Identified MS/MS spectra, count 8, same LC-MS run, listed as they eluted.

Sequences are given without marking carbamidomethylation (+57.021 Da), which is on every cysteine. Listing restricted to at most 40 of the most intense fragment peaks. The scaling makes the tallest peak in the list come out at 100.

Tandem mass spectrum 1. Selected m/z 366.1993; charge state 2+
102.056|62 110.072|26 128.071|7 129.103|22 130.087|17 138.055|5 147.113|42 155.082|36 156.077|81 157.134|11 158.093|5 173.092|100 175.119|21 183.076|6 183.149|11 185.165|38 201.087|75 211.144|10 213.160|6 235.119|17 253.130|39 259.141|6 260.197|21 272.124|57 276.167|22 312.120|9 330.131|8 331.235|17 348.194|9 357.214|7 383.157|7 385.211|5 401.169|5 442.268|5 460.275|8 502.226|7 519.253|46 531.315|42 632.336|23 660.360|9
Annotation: y1 = 147.11; y2 = 260.20; y3 = 331.24; y4 = 460.28; y5 = 531.32; y6 = 660.36; b2 = 201.09; b3 = 272.12; b4 = 401.17; y1-H2O = 129.10; y1-NH3 = 130.09; y4-H2O = 442.27; b2-H2O = 183.08; b4-H2O = 383.16; a2 = 173.09; int. EAE-H2O = 312.12; int. EAE = 330.13; int. AEAI = 385.21; imm. E = 102.06
Assignment: AEAEAIK (99%)
Modifications: none | Molecular formula: C31H54N8O12 | Theoretical neutral mass: 730.3861 Da | Error: -2.8 ppm | Share of listed intensity explained: 54% | Cleavages seen: 6 of 6 | Observed mass: 730.384 Da | Order not fixed by the main ion series: none

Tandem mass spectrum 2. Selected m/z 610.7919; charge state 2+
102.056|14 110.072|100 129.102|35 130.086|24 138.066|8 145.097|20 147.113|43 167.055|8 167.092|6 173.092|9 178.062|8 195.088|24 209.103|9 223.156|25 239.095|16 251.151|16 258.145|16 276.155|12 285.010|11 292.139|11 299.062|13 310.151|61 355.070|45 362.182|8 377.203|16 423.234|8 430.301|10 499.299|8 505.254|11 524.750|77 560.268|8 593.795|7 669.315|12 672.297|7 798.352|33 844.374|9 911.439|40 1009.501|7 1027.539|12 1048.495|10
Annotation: y1 = 147.11; y2 = 276.16; y3 = 377.20; y5 = 669.32; y6 = 798.35; y7 = 911.44; y8 = 1048.50; y8^2+ = 524.75; y9^2+ = 560.27; b2 = 173.09; b3 = 310.15; b4 = 423.23; y1-H2O = 129.10; y1-NH3 = 130.09; y2-H2O = 258.15; b3-H2O = 292.14; a2 = 145.10; int. AH = 209.10; int. HI-CO = 223.16; int. HI = 251.15; imm. E = 102.06; imm. H = 110.07
Assignment: TAHIEYETEK (99%)
Modifications: none | Molecular formula: C53H81N13O20 | Theoretical neutral mass: 1219.5721 Da | Error: -2.3 ppm | Share of listed intensity explained: 73% | Cleavages seen: 8 of 9 | Observed mass: 1219.569 Da | Cleavage: one end was not made by the enzyme | Order not fixed by the main ion series: Y6-E7

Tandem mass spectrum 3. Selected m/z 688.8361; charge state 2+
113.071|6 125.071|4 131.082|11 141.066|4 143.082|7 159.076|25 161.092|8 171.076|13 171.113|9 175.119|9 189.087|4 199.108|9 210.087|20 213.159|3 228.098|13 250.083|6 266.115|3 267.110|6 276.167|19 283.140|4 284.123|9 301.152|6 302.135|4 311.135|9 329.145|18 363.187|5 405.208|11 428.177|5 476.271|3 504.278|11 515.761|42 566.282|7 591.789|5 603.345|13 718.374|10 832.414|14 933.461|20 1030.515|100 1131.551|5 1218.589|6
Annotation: y1 = 175.12; y2 = 276.17; y3 = 405.21; y4 = 504.28; y5 = 603.35; y6 = 718.37; y7 = 832.41; y8 = 933.46; y9 = 1030.52; y9^2+ = 515.76; y10 = 1131.55; y10^2+ = 566.28; y11 = 1218.59; b2 = 159.08; b2-H2O = 141.07; b3-H2O = 228.10; b4-H2O = 329.15; a2 = 131.08; int. TS-CO = 161.09; int. TS-H2O = 171.08; int. TP-CO = 171.11; int. TS = 189.09; int. TP = 199.11; int. PTND = 428.18
Assignment: GTSTPTNDVVETR (99%)
Modifications: none | Molecular formula: C55H93N17O24 | Theoretical neutral mass: 1375.6579 Da | Error: -0.2 ppm | Share of listed intensity explained: 79% | Cleavages seen: 11 of 12 | Observed mass: 1375.658 Da | Cleavage: one end was not made by the enzyme | Order not fixed by the main ion series: G1-T2

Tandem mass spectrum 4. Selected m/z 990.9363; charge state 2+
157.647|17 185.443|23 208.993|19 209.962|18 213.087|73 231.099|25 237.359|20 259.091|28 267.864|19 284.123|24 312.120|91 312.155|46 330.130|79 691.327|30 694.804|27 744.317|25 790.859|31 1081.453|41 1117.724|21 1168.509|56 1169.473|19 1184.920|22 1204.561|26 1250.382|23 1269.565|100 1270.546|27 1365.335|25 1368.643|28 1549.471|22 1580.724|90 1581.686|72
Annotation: y6 = 691.33; y11 = 1168.51; y12 = 1269.57; y13 = 1368.64; y15 = 1580.72; y15^2+ = 790.86; b2 = 259.09; b3 = 330.13; b3-H2O = 312.12; a2 = 231.10; int. PD = 213.09; int. APD = 284.12; int. PDV = 312.16
Assignment: EEAAPDVTSGTTMSAEEQK (90%)
Modifications: none | Molecular formula: C79H129N21O36S | Theoretical neutral mass: 1979.8630 Da | Error: -2.5 ppm | Share of listed intensity explained: 60% | Cleavages seen: 7 of 18 | Observed mass: 1979.858 Da | Cleavage: one end was not made by the enzyme | Order not fixed by the main ion series: P5-D6, S9-M13, S14-K19

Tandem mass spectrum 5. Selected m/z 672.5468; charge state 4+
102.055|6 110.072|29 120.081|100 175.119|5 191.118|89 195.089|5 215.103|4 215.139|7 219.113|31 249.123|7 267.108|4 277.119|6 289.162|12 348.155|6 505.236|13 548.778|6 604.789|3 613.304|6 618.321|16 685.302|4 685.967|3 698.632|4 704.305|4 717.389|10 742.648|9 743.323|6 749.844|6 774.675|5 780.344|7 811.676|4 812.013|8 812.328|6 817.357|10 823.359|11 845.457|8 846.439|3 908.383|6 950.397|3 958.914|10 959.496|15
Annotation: y1 = 175.12; y2 = 289.16; y4 = 505.24; y5 = 618.32; y6 = 717.39; y8 = 959.50; y9^2+ = 548.78; y10^2+ = 613.30; y13^2+ = 749.84; y16^2+ = 908.38; y17^2+ = 958.91; y18^3+ = 685.30; y19^3+ = 704.31; y20^3+ = 742.65; y21^3+ = 780.34; y22^3+ = 823.36; b2 = 219.11; b3 = 348.16; y10-NH3^2+ = 604.79; y17-NH3^2+ = 950.40; a2 = 191.12; int. GH = 195.09; int. FE-CO = 249.12; int. EH = 267.11; int. FE = 277.12; imm. E = 102.06; imm. H = 110.07; imm. F = 120.08
Assignment: AFEIDGHTDSDASDEHNQVLSENR as its M+1 isotope (99%)
Modifications: none | Molecular formula: C109H164N34O46 | Theoretical neutral mass: 2685.1539 Da | Share of listed intensity explained: 86% | Cleavages seen: 16 of 23 | Observed mass: 2686.158 Da (M+1 peak) | Order not fixed by the main ion series: A1-F2, D9-D11, A12-D14, N17-Q18, S21-E22

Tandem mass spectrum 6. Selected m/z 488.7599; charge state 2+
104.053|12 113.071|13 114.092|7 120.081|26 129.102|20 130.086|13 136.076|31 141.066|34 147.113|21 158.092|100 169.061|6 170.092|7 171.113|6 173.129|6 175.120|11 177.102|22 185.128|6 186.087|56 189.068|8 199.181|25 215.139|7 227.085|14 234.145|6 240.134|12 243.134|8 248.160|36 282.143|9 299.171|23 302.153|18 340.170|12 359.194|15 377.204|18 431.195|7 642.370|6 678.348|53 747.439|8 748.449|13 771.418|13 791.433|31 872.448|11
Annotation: y1 = 147.11; y2 = 248.16; y3 = 377.20; y6 = 678.35; y7 = 791.43; b2 = 186.09; b3 = 299.17; y1-H2O = 129.10; y1-NH3 = 130.09; y3-H2O = 359.19; b2-NH3 = 169.06; b3-NH3 = 282.14; a2 = 158.09; int. LG = 171.11; int. AL = 185.13; int. GM = 189.07; int. IE-CO = 215.14; int. IE = 243.13; int. LGM = 302.15; int. GMIE = 431.20; imm. M = 104.05
Assignment: NALGMIETK (99%)
Modifications: none | Molecular formula: C41H73N11O14S | Theoretical neutral mass: 975.5059 Da | Error: -0.7 ppm | Share of listed intensity explained: 63% | Cleavages seen: 5 of 8 | Observed mass: 975.505 Da | Cleavage: one end was not made by the enzyme | Order not fixed by the main ion series: N1-A2, G4-I6

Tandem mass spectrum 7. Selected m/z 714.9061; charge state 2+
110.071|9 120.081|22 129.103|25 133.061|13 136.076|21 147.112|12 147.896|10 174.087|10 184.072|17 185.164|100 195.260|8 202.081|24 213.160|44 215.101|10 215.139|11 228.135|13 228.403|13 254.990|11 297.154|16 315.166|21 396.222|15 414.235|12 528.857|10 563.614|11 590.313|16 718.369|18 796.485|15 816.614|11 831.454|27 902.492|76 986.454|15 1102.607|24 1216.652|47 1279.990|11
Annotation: y1 = 147.11; y5 = 590.31; y6 = 718.37; y7 = 831.45; y8 = 902.49; y10 = 1102.61; y11 = 1216.65; b2 = 213.16; b4 = 414.24; y1-H2O = 129.10; b4-H2O = 396.22; a2 = 185.16; int. NS-CO = 174.09; int. NS-H2O = 184.07; int. NS = 202.08; int. IN = 228.14; int. INS-H2O = 297.15; int. INS = 315.17
Assignment: VINSLALQNSIEK (99%)
Modifications: none | Molecular formula: C62H109N17O21 | Theoretical neutral mass: 1427.7984 Da | Error: -0.5 ppm | Share of listed intensity explained: 72% | Cleavages seen: 8 of 12 | Observed mass: 1427.798 Da | Cleavage: one end was not made by the enzyme | Order not fixed by the main ion series: V1-I2, N9-E12

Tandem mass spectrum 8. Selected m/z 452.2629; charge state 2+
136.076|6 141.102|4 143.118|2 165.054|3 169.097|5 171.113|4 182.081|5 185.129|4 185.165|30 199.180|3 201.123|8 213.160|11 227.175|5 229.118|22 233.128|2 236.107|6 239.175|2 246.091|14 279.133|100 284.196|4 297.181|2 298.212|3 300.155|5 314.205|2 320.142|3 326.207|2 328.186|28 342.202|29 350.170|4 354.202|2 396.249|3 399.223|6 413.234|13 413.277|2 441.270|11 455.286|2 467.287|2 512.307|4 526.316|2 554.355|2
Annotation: y1 = 182.08; y2 = 279.13; y3 = 350.17; b2 = 213.16; b3 = 328.19; b4 = 441.27; b5 = 554.36; a2 = 185.17; a4 = 413.28; int. AP-CO = 141.10; int. AP = 169.10; int. LA = 185.13; int. LL-CO = 199.18; int. ID-CO = 201.12; int. LL = 227.18; int. ID = 229.12; int. LLA = 298.21; int. IDL = 342.20; int. IDLL = 455.29; imm. Y = 136.08
Assignment: VIDLLAPY (99%)
Modifications: none | Molecular formula: C44H70N8O12 | Theoretical neutral mass: 902.5113 Da | Error: -0.1 ppm | Share of listed intensity explained: 78% | Cleavages seen: 6 of 7 | Observed mass: 902.511 Da | Cleavage: one end was not made by the enzyme | Order not fixed by the main ion series: V1-I2

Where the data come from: The proteins were cleaved with trypsin. Instrument: Q Exactive HF (fragmentation by HCD).